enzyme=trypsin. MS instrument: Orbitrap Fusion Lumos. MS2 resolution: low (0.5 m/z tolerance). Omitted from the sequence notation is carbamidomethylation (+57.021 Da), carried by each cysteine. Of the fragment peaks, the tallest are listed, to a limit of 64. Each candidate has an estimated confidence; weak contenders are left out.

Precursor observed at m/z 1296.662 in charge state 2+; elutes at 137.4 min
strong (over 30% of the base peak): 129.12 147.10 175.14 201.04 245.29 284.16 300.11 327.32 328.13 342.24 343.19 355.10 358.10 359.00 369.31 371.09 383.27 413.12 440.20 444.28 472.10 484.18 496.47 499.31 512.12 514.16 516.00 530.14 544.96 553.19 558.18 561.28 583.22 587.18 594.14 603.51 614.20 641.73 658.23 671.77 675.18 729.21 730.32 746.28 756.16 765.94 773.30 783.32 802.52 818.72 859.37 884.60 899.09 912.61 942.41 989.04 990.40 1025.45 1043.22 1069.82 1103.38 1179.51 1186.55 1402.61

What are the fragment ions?
y1 = 147.10, a2 = 201.04, b3 = 342.24, b4 = 413.12, b5 = 514.16, b6-H2O = 553.19, y5 = 561.28, y6 = 675.18, y7 = 746.28, b8-H2O = 783.32, y8 = 859.37, y9 = 990.40, b10-H2O = 1025.45, y10 = 1103.38, y13 = 1402.61

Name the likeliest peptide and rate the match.
1. LDIATGETIEFAEVLMIANGEEVK: 99%

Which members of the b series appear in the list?
b3, b4 and b5.

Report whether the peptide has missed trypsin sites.
None were missed.

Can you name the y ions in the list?
y1, y5, y6, y7, y8, y9, y10 and y13.